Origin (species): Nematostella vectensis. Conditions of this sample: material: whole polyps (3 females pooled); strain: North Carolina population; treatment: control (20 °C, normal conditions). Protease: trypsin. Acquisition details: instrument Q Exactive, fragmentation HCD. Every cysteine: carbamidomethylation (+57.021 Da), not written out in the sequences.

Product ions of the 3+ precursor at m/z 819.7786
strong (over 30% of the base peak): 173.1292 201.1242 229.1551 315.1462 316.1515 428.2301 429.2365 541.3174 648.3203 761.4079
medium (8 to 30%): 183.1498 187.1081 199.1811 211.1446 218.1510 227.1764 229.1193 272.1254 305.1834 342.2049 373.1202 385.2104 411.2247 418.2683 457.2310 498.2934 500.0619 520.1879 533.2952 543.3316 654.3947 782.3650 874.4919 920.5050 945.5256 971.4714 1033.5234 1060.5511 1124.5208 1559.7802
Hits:
1) SIDLLDLKPSTDVDAILDDISAK, probability 99%
Modifications: none
Formula: C107H181N25O40
Calculated mass: 2456.2898 Da
Mass error: +9.8 ppm
Explained intensity: 63%
Bonds covered: 14 of 22
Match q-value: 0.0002
Taxon: Nematostella vectensis
Precursor neutral mass: 2456.314 Da
Fragment matches: 173.1292 is a2 | 199.1811 is int LL-CO | 201.1242 is b2 | 218.1510 is y2 | 227.1764 is int LL | 229.1193 is int ID | 305.1834 is y3 | 316.1515 is b3 | 342.2049 is int IDL | 411.2247 is b4-H2O | 418.2683 is y4 | 429.2365 is b4 | 457.2310 is int DLLD | 498.2934 is b9++ | 533.2952 is y5 | 648.3203 is y6 | 761.4079 is y7 | 874.4919 is y8 | 945.5256 is y9 | 1060.5511 is y10 | 1559.7802 is y15